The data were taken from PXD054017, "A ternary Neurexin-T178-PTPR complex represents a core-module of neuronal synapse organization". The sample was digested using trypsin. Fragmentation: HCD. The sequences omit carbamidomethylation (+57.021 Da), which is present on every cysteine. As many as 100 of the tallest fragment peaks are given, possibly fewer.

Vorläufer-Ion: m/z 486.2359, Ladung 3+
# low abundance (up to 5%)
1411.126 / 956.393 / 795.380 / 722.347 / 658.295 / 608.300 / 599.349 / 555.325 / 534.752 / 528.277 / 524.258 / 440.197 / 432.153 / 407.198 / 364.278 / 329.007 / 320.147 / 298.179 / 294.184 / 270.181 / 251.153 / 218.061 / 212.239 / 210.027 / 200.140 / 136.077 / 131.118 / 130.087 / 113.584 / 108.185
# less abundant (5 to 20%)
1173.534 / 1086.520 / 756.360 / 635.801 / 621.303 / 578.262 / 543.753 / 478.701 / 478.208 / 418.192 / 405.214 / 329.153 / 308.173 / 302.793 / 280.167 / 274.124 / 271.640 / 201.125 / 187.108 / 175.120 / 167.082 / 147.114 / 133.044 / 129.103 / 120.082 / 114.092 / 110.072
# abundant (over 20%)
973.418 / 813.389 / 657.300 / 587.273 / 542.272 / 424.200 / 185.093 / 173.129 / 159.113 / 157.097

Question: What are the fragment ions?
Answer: 175.120 y1+ +R, 405.214 y3+ +TE, 542.272 y4+ +H, 271.640 y4++, 657.300 y5+ +D, 329.153 y5++, 756.360 y6+ +V, 813.389 y7+ +G, 407.198 y7++, 973.418 y8+ +C, 1086.520 y9+ +L, 543.753 y9++, 1173.534 y10+ +S, 587.273 y10++, 635.801 y11++ +P, 424.200 y11+++, 187.108 b2+ +SV, 524.258 y4-H2O+, 320.147 y5-H2O++, 795.380 y7-H2O+, 956.393 y8-NH3+, 478.208 y8-H2O++, 478.701 y8-NH3++, 534.752 y9-H2O++, 578.262 y10-H2O++, 159.113 a2+, 129.103 internal GV-CO, 157.097 internal GV, 167.082 internal PS-H2O, 173.129 internal SL-CO, 185.093 internal PS, 201.125 internal SL, 218.061 internal CG, 274.124 internal LC, 280.167 internal PSL-H2O, 298.179 internal PSL, 110.072 H immonium, 133.044 C(cam) immonium

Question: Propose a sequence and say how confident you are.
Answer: SVPSLCGVDHTER, 0.99